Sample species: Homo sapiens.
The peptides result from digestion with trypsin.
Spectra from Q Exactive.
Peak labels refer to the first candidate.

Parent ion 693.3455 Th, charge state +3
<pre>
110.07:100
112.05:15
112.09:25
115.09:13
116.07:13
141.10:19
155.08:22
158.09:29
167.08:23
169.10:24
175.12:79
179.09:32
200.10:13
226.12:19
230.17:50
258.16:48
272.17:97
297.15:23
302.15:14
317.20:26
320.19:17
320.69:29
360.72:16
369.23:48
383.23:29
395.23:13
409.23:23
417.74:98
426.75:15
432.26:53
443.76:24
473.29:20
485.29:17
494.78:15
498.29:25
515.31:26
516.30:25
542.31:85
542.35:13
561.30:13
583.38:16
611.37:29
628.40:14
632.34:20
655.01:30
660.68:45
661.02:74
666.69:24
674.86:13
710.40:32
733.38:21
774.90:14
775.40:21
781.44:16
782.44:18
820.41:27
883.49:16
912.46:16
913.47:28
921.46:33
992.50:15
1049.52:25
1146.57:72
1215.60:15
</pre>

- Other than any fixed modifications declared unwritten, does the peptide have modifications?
  Yes. Reportable: a TMT 6/10/11-plex tag on the N-terminus and phosphorylation on S5.

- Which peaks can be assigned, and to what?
  - y(1), 175.12
- y(4), 432.26
- y(5), 561.30
- y(6), 632.34
- y(7), 733.38
- y(8), 820.41
- y(9), 921.46
- y(10), 992.50
- y(11), 1049.52
- y(12), 1146.57
- b(2), 515.31
- b(2)²⁺, 258.16
- b(3), 628.40
- b(4)²⁺, 383.23
- y(1)-NH3, 158.09
- y(3)-NH3, 302.15
- y(13)-H3PO4, 1215.60
- b(2)-NH3, 498.29
- b(3)-NH3, 611.37
- b(5)-H3PO4²⁺, 417.74
- b(7)-H3PO4²⁺, 494.78
- b(11)-H3PO4²⁺, 674.86
- b(13)-H3PO4²⁺, 774.90
- precursor-H3PO4³⁺, 660.68
- internal-PG, 155.08
- internal-PGA, 226.12
- H immonium, 110.07
- R-NH3 immonium, 112.09
- tag ion, 230.17
- precursor-H3PO4³⁺ 13C, 661.02
- b(13)-H3PO4²⁺ 13C, 775.40

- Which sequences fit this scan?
  [TMT6plex]-ERLHS[Phospho]PGATSTAELGSR [0.99]

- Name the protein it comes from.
  Centrosome-associated protein CEP250 (CEP250, Q9BV73), residues 2225 to 2241.